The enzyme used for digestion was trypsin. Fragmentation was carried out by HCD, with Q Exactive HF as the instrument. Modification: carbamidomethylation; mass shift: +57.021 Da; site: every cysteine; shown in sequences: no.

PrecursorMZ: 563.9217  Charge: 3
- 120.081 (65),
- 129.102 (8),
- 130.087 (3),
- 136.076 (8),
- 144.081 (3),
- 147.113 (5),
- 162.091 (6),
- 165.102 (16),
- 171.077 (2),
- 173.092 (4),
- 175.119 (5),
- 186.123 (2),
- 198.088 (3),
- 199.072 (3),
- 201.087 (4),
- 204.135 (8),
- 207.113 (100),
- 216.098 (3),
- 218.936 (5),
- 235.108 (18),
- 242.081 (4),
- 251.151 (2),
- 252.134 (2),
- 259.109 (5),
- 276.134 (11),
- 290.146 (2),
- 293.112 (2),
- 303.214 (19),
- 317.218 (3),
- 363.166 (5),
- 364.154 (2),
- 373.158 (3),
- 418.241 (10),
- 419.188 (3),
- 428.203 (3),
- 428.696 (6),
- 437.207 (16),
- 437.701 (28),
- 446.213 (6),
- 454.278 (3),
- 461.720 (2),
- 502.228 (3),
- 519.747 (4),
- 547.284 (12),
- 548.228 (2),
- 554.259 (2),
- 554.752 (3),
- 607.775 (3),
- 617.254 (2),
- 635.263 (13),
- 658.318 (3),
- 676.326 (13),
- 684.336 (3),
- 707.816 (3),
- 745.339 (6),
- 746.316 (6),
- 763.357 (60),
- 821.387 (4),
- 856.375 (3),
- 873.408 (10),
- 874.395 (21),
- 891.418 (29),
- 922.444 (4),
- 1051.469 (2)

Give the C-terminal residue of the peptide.
That is lysine (K).

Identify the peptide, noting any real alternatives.
FQAEYETHDDHLGK
Est. probability: 99%

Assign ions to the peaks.
| m/z | ion |
|---|---|
| 120.08 | Imm-F |
| 129.10 | y1-H2O |
| 130.09 | y1-NH3 |
| 136.08 | Imm-Y |
| 147.11 | y1 |
| 186.12 | y2-H2O |
| 204.14 | y2 |
| 259.11 | b2-NH3 |
| 276.13 | b2 |
| 317.22 | y3 |
| 454.28 | y4 |
| 461.72 | y8++ |
| 607.78 | y10++ |
| 684.34 | y6 |
| 707.82 | y12++ |
| 821.39 | y7 |
| 922.44 | y8 |

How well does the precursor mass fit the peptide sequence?
Theory gives m/z 563.9216; the error is then +0.1 ppm.

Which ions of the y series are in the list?
y1, y2, y3, y4, y6, y7, y8, y10 and y12.

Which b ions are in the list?
b2.